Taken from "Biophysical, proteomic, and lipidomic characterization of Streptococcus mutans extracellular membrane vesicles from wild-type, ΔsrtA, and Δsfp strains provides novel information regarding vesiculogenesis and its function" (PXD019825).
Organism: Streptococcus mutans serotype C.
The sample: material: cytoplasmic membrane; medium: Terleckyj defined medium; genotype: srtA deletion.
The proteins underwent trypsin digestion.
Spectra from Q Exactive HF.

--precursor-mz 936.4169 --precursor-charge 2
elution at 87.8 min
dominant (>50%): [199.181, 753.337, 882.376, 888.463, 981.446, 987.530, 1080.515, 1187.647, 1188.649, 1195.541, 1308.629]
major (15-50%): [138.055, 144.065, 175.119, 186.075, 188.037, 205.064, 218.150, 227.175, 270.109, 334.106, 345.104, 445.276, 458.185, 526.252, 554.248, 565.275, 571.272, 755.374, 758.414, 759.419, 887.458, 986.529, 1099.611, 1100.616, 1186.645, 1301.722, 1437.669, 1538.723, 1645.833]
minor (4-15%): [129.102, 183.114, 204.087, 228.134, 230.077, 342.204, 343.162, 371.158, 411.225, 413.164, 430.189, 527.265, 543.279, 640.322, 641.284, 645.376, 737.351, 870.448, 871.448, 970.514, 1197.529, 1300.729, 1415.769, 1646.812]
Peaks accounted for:
| m/z | ion |
|---|---|
| 175.119 | y1 +R |
| 565.275 | y4 +QFD |
| 753.337 | y6 +GM |
| 882.376 | y7 +E |
| 981.446 | y8 +V |
| 1080.515 | y9 +V |
| 1195.541 | y10 +D |
| 1308.629 | y11 +L |
| 1437.669 | y12 +E |
| 1538.723 | y13 +T |
| 205.064 | b2 +GM[Oxidation] |
| 334.106 | b3 +E |
| 270.109 | b3-CH4SO |
| 371.158 | b4-CH4SO |
Call: GM[Oxidation]ETELDVVEGMQFDR [0.90]
Modified residues: oxidation on M2
Molecular formula: C77H122N20O30S2
Monoisotopic mass: 1870.8077 Da
Source protein: Chaperonin GroEL (groEL, Q8CWW6)
Protein positions: 180-195
Stretches of unproven order: G1-M2, G11-M12, Q13-D15
Likely interfering peptide: IIDDNLSLVENAQNLAK [z=2] - y2 218.150, b2 227.175, b3 342.204, y4 445.276, b5 571.272, y7 758.414, y8 887.458, y9 986.529, y10 1099.611, y11 1186.645